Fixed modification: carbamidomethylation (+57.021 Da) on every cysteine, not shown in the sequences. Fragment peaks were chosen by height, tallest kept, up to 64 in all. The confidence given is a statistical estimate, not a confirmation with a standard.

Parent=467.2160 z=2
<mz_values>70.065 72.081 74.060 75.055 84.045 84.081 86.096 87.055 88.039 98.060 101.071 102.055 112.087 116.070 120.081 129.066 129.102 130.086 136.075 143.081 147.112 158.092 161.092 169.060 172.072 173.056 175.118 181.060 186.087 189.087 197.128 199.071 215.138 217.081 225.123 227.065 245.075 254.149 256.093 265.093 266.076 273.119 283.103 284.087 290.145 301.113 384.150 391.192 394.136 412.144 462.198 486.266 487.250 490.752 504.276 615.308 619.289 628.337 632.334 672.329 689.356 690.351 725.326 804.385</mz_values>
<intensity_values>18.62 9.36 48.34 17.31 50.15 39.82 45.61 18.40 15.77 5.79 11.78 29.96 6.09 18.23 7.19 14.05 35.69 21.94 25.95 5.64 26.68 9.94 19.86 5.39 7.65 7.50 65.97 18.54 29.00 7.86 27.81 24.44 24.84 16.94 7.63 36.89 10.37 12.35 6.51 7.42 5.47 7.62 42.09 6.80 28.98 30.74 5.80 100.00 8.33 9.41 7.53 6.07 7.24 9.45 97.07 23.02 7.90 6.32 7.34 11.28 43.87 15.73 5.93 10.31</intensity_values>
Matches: {"EDGQLTDR": 0.99}
Elemental formula: C36H60N12O17 | Calculated mass: 932.4199 Da | Mass error: -2.7 ppm | Cleavages seen: 7 of 7 | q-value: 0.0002
Marked peaks: 175.118: y1 | 290.145: y2 | 391.192: y3 | 504.276: y4 | 632.334: y5 | 689.356: y6 | 804.385: y7 | 245.075: b2 | 158.092: y1-NH3 | 273.119: y2-NH3 | 486.266: y4-H2O | 487.250: y4-NH3 | 615.308: y5-NH3 | 672.329: y6-NH3 | 227.065: b2-H2O | 284.087: b3-H2O | 412.144: b4-H2O | 102.055: a1 | 217.081: a2 | 173.056: int(DG) | 186.087: int(GQ) | 197.128: int(LT-H2O) | 215.138: int(LT) | 301.113: int(DGQ) | 74.060: immonium T | 84.045: immonium E-H2O | 86.096: immonium L/I | 88.039: immonium D | 101.071: immonium Q | 112.087: immonium R-NH3

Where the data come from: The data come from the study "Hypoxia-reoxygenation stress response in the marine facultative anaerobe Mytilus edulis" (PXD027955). Sample from Mytilus edulis. Recorded for this sample: material: digestive gland mitochondria; extract: phosphoprotein enrichment; treatment: hypoxia-reoxygenation (10 min anoxia, 15 min reoxygenation). Proteins were proteolysed with trypsin. Source instrument: Q Exactive.